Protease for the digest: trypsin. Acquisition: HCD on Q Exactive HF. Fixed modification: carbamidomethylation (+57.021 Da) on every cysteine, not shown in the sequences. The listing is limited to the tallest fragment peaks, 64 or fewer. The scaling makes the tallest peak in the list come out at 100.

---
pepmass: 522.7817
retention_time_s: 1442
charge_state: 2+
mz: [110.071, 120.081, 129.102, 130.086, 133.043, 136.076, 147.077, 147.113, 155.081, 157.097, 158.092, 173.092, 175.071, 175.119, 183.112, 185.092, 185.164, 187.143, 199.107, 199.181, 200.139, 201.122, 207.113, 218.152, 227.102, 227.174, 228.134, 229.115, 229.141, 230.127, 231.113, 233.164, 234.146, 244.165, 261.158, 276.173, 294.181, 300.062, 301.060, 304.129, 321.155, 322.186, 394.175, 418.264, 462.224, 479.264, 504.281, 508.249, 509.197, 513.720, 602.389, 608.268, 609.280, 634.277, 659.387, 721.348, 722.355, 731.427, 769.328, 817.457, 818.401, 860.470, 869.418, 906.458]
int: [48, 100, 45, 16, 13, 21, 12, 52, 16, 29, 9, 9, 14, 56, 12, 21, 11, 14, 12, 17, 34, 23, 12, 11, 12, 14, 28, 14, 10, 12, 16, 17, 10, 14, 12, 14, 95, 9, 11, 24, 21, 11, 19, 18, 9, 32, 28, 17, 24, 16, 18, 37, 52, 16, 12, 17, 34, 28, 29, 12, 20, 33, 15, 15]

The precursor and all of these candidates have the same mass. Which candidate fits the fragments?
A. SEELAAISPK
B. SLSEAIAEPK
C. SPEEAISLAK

Candidate C, SPEEAISLAK. Per candidate, the matched b and y ions number 3 for A, 4 for B and 8 for C.

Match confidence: confident, 99%
Fragment annotation:
- b6-H2O, 609.280
- y1, 147.113
- y1-H2O, 129.102
- y2-H2O, 200.139
- y8, 860.470
- y9^2+, 479.264
- a2, 157.097
- y7, 731.427
- y2-NH3, 201.122
- b2, 185.092
- y4, 418.264
- y6, 602.389
- y1-NH3, 130.086
- y2, 218.152